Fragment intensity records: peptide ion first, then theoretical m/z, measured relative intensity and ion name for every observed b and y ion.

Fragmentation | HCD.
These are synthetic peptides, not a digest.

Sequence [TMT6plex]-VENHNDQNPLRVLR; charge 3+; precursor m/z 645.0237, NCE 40
175.119	100	y1
272.190	2	y4^2
288.203	10	y2
329.239	22	b1
355.195	20	b4^2
377.258	14	y6^2
387.271	16	y3
412.217	17	b5^2
434.280	3	y7^2
458.281	34	b2
469.730	38	b6^2
498.309	49	y8^2
533.759	6	b7^2
543.373	1	y4
555.823	2	y9^2
572.324	72	b3
590.781	10	b8^2
612.844	10	y10^2
695.849	2	b10^2
709.383	15	b4
738.395	8	y12^2
753.509	8	y6
773.900	13	b11^2
802.916	8	y13^2
823.426	10	b5
879.976	12	b13^2
938.453	22	b6
995.611	10	y8
1066.511	3	b7
1110.638	2	y9
1180.554	6	b8

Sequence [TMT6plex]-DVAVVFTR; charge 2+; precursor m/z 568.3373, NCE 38
175.119	75	y1
276.167	9	y2
345.197	53	b1
423.235	8	y3
444.266	23	b2
515.303	61	b3
522.303	9	y4
614.371	100	b4
621.372	8	y5
692.409	19	y6
713.440	66	b5
791.477	44	y7
860.508	14	b6
961.556	5	b7

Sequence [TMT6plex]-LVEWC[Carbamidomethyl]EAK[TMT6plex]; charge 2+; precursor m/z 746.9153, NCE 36
343.254	100	b1
376.276	42	y1
442.323	56	b2
447.313	53	y2
571.365	83	b3
576.355	28	y3
736.386	52	y4
757.445	27	b4
917.475	16	b5
922.465	58	y5
1046.518	27	b6
1051.508	47	y6
1117.555	19	b7
1150.576	50	y7

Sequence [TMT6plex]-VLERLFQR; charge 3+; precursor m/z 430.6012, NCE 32
175.119	82	y1
225.627	6	y3^2
303.178	30	y2
329.239	62	b1
360.219	57	y5^2
364.237	58	b4^2
420.779	21	b5^2
424.741	6	y6^2
442.323	83	b2
450.246	100	y3
481.283	30	y7^2
494.313	60	b6^2
558.342	94	b7^2
563.330	90	y4
571.365	66	b3
961.558	7	y7

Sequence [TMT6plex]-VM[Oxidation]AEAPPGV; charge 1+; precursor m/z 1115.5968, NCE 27
272.160	2	y3
329.239	4	b1
369.213	35	y4
440.250	1	y5
476.274	4	b2
547.311	5	b3
676.354	30	b4
747.391	100	b5
787.365	1	y8
844.444	8	b6
998.518	2	b8

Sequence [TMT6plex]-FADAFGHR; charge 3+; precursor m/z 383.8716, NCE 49
156.593	15	y2^2
175.119	95	y1
185.103	5	y3^2
312.178	12	y2
369.199	49	y3
377.239	100	b1
448.276	41	b2
516.268	7	y4
563.303	75	b3
587.305	2	y5
634.340	1	b4

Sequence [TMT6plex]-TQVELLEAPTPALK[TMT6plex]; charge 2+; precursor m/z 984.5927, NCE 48
331.218	60	b1
376.276	45	y1
459.276	87	b2
489.360	22	y2
558.345	42	b3
560.397	5	y3
657.450	37	y4
687.387	100	b4
755.458	1	y12^2
758.497	3	y5
800.472	38	b5
855.550	4	y6
913.556	14	b6
926.587	1	y7
1042.598	8	b7
1113.635	1	b8